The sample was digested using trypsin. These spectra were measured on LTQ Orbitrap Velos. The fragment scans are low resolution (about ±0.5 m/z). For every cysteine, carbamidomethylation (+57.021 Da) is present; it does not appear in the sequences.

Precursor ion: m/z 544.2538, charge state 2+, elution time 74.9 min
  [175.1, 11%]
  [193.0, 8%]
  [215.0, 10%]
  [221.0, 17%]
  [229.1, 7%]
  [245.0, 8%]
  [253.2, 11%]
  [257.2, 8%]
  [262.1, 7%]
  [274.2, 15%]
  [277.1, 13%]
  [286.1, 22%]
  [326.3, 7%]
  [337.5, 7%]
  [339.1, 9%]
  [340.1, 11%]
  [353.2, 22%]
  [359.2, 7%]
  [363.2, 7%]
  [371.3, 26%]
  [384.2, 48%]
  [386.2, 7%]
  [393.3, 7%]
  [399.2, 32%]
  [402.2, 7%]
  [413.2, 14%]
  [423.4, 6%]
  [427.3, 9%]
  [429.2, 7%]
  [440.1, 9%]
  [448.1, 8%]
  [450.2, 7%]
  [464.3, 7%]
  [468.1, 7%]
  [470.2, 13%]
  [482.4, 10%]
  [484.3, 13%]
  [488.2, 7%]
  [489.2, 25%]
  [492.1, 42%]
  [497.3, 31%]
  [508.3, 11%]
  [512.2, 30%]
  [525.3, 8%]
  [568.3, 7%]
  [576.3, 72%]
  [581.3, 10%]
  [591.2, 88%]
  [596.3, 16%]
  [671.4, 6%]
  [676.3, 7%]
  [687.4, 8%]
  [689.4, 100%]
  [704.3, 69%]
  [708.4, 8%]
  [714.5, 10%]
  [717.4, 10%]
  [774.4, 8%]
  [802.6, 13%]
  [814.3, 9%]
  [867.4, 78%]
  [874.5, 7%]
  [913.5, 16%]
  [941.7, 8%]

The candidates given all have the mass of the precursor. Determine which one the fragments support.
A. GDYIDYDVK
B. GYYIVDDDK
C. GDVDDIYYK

Answer B: GYYIVDDDK. Matched fragment ions of the b and y series: 1 for A, 10 for B and 1 for C.

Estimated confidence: 99%
Matched peaks:
262.1  y2
492.1  y4
591.2  y5
704.3  y6
867.4  y7
221.0  b2
384.2  b3
497.3  b4
596.3  b5
245.0  y2-NH3
359.2  y3-H2O
193.0  a2
568.3  a5